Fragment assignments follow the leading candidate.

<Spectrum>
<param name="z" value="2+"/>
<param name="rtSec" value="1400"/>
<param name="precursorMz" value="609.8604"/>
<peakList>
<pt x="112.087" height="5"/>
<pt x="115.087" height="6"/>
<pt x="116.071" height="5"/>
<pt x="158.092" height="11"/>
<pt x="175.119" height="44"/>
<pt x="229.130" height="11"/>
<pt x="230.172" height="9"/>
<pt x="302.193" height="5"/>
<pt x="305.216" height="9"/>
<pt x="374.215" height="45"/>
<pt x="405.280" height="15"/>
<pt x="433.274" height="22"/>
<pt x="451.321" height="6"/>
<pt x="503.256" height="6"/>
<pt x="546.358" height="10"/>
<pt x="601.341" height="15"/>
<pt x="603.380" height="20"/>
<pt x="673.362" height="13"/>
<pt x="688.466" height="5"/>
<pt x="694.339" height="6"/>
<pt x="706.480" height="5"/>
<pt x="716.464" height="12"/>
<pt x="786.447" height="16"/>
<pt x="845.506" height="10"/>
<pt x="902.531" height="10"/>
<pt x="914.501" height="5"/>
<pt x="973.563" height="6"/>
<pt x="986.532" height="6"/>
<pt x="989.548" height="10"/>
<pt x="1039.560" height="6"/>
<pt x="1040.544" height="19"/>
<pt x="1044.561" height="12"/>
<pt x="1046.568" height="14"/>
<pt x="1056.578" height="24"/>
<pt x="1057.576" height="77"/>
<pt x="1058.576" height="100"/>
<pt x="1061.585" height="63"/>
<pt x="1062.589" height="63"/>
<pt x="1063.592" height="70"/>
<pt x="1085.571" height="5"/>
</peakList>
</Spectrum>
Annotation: 175.119 = y1, 374.215 = y4, 503.256 = y5, 673.362 = y7, 786.447 = y8, 433.274 = b1, 546.358 = b2, 603.380 = b3, 716.464 = b4, 845.506 = b5, 902.531 = b6, 973.563 = b7, 158.092 = y1-NH3, 229.130 = y2-NH3, 405.280 = a1, 688.466 = a4, 601.341 = prec-NH3 2+, 112.087 = Imm-R-NH3, 305.216 = cleaved tag
Candidate: [TMTpro]-QLGLEGAAR
Confidence: 0.99
Formula: C46[13C]7H92N14[15N]2O16 | Calculated monoisotopic mass: 1217.7053 Da | Backbone bonds with an ion: 8 of 8 | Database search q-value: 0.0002 | Protein's organism: Homo sapiens | Measured neutral mass: 1217.706 Da | Stretches of unproven order: none

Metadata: Taxonomy: Homo sapiens. Experimental condition: material: cells. Digested with trypsin. Method used for fragmentation: HCD.